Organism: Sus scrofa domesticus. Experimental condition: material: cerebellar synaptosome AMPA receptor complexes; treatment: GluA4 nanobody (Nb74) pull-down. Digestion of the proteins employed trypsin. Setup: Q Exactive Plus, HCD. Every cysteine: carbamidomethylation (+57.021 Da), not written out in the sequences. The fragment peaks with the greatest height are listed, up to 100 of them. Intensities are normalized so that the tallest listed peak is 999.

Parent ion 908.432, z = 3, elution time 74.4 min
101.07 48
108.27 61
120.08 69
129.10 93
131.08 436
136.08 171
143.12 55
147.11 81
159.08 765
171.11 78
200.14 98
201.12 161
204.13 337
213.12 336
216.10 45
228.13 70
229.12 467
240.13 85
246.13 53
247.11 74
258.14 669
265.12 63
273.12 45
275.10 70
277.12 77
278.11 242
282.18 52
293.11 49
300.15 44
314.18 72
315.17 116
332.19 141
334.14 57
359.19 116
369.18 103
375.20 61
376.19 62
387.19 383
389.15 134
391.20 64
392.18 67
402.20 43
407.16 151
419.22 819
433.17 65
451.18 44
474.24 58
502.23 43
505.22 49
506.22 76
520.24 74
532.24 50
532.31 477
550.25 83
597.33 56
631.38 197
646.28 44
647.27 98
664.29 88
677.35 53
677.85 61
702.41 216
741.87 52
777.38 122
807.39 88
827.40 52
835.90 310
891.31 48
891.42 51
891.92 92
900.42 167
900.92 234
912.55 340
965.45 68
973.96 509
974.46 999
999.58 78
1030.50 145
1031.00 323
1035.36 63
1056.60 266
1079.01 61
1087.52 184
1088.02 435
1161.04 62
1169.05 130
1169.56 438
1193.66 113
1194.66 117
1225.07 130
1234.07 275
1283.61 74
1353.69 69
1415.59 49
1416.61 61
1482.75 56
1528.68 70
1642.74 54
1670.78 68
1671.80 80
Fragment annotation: 147.11 y1, 204.13 y2, 332.19 y3, 419.22 y4, 532.31 y5, 631.38 y6, 702.41 y7, 912.55 y9, 999.58 y10, 1056.60 y11, 1193.66 y12, 597.33 y12^2, 1353.69 y13, 677.35 y13^2, 1482.75 y14, 741.87 y14^2, 807.39 y15^2, 1670.78 y16, 835.90 y16^2, 900.42 y17^2, 973.96 y18^2, 1030.50 y19^2, 1087.52 y20^2, 1169.05 y21^2, 159.08 b2, 258.14 b3, 387.19 b4, 550.25 b5, 664.29 b6, 777.38 b7, 129.10 y1-H2O, 314.18 y3-H2O, 315.17 y3-NH3, 402.20 y4-NH3, 891.42 y17-H2O^2, 891.92 y17-NH3^2, 965.45 y18-NH3^2, 1079.01 y20-NH3^2, 1225.07 y22-NH3^2, 240.13 b3-H2O, 369.18 b4-H2O, 532.24 b5-H2O, 646.28 b6-H2O, 647.27 b6-NH3, 131.08 a2, 359.19 a4, 143.12 internal AV-CO, 171.11 internal AV, 200.14 internal NI-CO, 201.12 internal IS, 216.10 internal SQ, 228.13 internal NI, 229.12 internal VE, 265.12 internal EY-CO, 273.12 internal SQG, 275.10 internal EY-H2O, 277.12 internal FE, 278.11 internal YN, 282.18 internal PLA, 293.11 internal EY, 300.15 internal AVE, 334.14 internal FEG, 375.20 internal NIF, 389.15 internal EYN-H2O, 391.20 internal YNI, 392.18 internal VEY, 407.16 internal EYN, 506.22 internal VEYN, 520.24 internal EYNI, 101.07 imm(Q), 120.08 imm(F), 136.08 imm(Y), 677.85 y13^2 isotope, 900.92 y17^2 isotope, 974.46 y18^2 isotope, 1031.00 y19^2 isotope, 1088.02 y20^2 isotope, 1194.66 y12 isotope
Best hit: SAVEYNIFEGMECHGSPLAVISQGK
Confidence: very high, 99%
Formula: C118H183N31O39S2
Bond coverage: 22 of 24
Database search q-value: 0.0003
Order taken from the database: S1-A2, P17-L18